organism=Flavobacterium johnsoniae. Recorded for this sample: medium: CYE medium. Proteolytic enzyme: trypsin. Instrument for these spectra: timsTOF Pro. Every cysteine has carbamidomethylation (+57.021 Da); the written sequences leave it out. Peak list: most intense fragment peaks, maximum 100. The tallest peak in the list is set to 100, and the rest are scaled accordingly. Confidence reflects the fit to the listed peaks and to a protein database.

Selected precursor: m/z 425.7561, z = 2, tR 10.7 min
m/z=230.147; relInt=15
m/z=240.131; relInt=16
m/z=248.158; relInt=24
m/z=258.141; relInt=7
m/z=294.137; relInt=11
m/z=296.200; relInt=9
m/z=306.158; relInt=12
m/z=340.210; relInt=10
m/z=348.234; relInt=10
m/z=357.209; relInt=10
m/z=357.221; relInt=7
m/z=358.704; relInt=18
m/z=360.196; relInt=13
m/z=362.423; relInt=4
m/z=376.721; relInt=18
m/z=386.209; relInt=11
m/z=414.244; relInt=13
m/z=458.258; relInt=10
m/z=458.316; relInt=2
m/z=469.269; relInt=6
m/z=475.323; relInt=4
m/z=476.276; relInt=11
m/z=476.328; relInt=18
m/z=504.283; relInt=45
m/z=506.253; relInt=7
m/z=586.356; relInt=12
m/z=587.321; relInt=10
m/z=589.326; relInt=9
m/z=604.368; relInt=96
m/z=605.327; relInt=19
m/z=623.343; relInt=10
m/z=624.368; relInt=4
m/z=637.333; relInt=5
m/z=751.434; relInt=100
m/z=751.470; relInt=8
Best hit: VFEKVTK (fairly confident); or VFKISEK (doubtful)
The fragments do not clearly separate these candidates.
Mods: none
Mass error: +1.9 ppm
Explained intensity: 52%
Protein match: Outer membrane receptor for ferrienterochelin and colicins (SAMN05444388_102341, A0A1M5J1B1)
Protein positions: 37-43
Residues whose order the peaks leave open: T6-K7
Fragment ions for the first candidate: 230.147 -> y2-H2O, 248.158 -> y2, 458.258 -> internal-EKVT, 475.323 -> y4, 504.283 -> b4, 586.356 -> y5-H2O, 604.368 -> y5, 751.434 -> y6